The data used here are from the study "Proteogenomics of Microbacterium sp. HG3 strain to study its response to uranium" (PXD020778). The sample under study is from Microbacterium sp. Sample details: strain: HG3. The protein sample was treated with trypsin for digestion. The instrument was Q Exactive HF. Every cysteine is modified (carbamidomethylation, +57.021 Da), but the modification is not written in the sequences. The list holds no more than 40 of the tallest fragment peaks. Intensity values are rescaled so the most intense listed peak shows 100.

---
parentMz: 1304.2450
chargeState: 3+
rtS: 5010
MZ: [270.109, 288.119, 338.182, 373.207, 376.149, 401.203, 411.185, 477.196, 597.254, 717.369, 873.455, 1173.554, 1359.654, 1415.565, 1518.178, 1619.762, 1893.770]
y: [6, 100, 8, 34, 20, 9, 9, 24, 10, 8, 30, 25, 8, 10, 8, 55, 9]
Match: TEGLPDYTPPTDADSMGGGESNVPYWGQDGVHEIYR
Est. probability: 60%
Close rivals: something else - 40%
Precursor neutral mass: 3909.713 Da
Interpreted peaks: b3-H2O = 270.109 | b3 = 288.119 | y2 = 338.182 | a4 = 373.207 | int(PDY) = 376.149 | b4 = 401.203 | int(PPTD) = 411.185 | int(PDYT) = 477.196 | int(PPTDAD) = 597.254 | y5 = 717.369 | y7 = 873.455 | y10 = 1173.554 | y11 = 1359.654 | y13 = 1619.762